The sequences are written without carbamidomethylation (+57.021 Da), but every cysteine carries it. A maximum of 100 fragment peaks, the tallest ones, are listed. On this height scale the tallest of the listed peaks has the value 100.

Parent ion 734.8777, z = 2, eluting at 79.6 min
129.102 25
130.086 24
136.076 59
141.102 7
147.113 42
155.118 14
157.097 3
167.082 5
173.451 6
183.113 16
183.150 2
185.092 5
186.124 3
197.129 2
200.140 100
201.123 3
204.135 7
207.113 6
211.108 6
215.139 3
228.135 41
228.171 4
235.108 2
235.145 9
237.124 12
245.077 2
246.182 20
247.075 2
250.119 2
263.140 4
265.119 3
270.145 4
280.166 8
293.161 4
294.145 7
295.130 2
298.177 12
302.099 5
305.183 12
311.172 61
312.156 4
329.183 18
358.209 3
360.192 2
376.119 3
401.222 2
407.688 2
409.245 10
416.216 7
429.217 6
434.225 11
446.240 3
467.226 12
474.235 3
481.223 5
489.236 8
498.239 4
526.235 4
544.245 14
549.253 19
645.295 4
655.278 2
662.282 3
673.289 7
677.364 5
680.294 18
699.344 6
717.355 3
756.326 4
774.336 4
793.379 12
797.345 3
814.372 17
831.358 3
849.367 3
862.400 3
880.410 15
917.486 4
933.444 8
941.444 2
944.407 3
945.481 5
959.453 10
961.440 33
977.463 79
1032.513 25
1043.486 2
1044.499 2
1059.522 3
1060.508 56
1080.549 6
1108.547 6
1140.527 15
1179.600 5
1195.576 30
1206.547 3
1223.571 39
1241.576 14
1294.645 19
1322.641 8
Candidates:
1. DGEQLRDFVYVK, probability 0.98
Modified residues: none
Calculated mass: 1467.7358 Da
Matched intensity: 38%
Species: Fusobacterium nucleatum
Measured neutral mass: 1467.741 Da
Residues whose order the peaks leave open: G2-E3, Q4-R6
Labelled peaks: 147.11 = y1; 246.18 = y2; 409.25 = y3; 677.36 = y11^2+; 302.10 = b3; 699.34 = b6; 814.37 = b7; 407.69 = b7^2+; 961.44 = b8; 481.22 = b8^2+; 1060.51 = b9; 1223.57 = b10; 1322.64 = b11; 129.10 = y1-H2O; 130.09 = y1-NH3; 228.17 = y2-H2O; 797.35 = b7-NH3; 944.41 = b8-NH3; 1043.49 = b9-NH3; 1206.55 = b10-NH3; 933.44 = a8; 1032.51 = a9; 1195.58 = a10; 1294.65 = a11; 136.08 = imm(Y)
Probably co-isolated: NITYPSLMDETGK (2+, m/z 734.85): 204.14 = y2; 228.14 = b2; 305.18 = y3; 329.18 = b3; 434.23 = y4; 549.25 = y5; 680.29 = y6; 793.38 = y7; 880.41 = y8; 977.46 = y9; 1140.53 = y10; 1241.58 = y11

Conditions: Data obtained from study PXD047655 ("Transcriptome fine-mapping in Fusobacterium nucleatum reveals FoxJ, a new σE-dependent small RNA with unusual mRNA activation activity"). The biological material was derived from Fusobacterium nucleatum subsp. nucleatum ATCC 23726. Sample details: strain: ATCC 23726; material: cells; genome: NZ_CP028109.1. Digest: trypsin. The instrument was Orbitrap Fusion, and the fragmentation method was HCD.